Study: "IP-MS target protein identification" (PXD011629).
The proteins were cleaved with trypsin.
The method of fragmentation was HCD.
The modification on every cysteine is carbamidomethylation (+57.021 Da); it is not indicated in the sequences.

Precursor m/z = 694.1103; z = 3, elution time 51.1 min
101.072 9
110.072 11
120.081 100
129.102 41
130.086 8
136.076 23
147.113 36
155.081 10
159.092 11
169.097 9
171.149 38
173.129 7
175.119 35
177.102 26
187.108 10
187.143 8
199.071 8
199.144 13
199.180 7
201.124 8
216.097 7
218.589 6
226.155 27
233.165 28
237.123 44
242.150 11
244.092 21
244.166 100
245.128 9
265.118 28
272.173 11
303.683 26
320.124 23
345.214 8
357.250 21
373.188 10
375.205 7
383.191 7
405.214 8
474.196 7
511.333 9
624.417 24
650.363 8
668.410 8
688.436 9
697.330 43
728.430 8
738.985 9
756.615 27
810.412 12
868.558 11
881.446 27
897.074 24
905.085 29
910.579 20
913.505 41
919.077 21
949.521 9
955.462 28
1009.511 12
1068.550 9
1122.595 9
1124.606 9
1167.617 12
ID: RQILLPFRKPLIIFTPK
Confidence: 90%
Modified residues: none
Molecular formula: C102H170N26O20
Error: +0.3 ppm
Matched intensity: 33%
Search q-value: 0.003
Order not shown by the fragments: R1-L4, P6-F14
Labelled peaks: 101.072 = imm Q; 120.081 = imm F; 129.102 = y1-H2O; 130.086 = y1-NH3; 147.113 = y1; 226.155 = y2-H2O; 244.166 = y2; 345.214 = y3; 511.333 = b4; 624.417 = b5; 688.436 = precursor-NH3+++; 910.579 = y8-H2O; 919.077 = b15++